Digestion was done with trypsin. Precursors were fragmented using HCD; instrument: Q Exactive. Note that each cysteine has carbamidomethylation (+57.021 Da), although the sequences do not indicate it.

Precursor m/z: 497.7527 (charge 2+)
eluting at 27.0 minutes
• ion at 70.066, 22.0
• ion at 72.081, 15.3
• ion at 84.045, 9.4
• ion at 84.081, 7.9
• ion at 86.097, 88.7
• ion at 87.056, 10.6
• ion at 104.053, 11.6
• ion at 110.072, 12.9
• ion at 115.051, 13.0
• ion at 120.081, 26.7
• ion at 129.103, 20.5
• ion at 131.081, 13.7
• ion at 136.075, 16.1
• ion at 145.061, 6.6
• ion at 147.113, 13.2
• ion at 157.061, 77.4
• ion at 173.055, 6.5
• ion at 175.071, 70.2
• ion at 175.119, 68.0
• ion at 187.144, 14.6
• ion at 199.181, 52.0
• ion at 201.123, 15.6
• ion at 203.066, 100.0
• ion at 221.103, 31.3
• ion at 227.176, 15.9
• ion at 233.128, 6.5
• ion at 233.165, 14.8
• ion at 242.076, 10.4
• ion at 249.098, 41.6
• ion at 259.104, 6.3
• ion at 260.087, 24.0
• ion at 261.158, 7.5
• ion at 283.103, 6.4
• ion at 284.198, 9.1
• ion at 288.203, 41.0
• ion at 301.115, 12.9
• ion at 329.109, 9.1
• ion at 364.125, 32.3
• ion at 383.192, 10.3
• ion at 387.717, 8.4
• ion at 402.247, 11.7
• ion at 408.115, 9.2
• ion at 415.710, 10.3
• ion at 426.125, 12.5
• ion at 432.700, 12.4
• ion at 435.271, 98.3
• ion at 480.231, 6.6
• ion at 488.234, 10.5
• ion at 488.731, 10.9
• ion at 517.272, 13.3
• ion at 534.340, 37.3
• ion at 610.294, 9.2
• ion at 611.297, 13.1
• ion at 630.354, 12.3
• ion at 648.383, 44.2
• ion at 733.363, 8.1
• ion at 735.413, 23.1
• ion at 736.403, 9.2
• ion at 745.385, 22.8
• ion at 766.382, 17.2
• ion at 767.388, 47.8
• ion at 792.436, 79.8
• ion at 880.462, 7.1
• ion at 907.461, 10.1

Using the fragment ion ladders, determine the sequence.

The precursor has m/z 497.7527 and charge 2+, which gives a neutral mass of 993.491 Da.

y-ion series, C-terminus onward, starting at 19.018 (water plus a proton):
y1 175.119: +156.101 = R
y2 288.203: +113.084 = L/I
y3 435.271: +147.068 = F
y4 534.340: +99.069 = V
y5 648.383: +114.043 = N
y6 735.413: +87.030 = S
y7 792.436: +57.023 = G
y8 907.461: +115.025 = D
Remainder from the last y ion to MH+: 87.04 = S

Reading the b ions from the N-terminus, with a proton (1.007) as the start:
b2 203.066: +202.059 = possibly A + M, or D + S (order not shown)
b3 260.087: +57.021 = G

SDGSNVFLR matches; calculated mass 993.488 Da. Note that the steps do not separate L from I.

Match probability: 99%
Annotation: y1 +R = 175.119, y2 +L = 288.203, y3 +F = 435.271, y4 +V = 534.340, y5 +N = 648.383, y6 +S = 735.413, y7 +G = 792.436, y8 +D = 907.461, b2 +SD = 203.066, b3 +G = 260.087, y7-H2O++ = 387.717, b3-H2O = 242.076, b4-H2O = 329.109, a2 = 175.071, internal GS = 145.061, internal DG = 173.055, internal FL-CO = 233.165, internal GSN = 259.104, internal FL = 261.158, immonium V = 72.081, immonium L/I = 86.097, immonium N = 87.056, immonium F = 120.081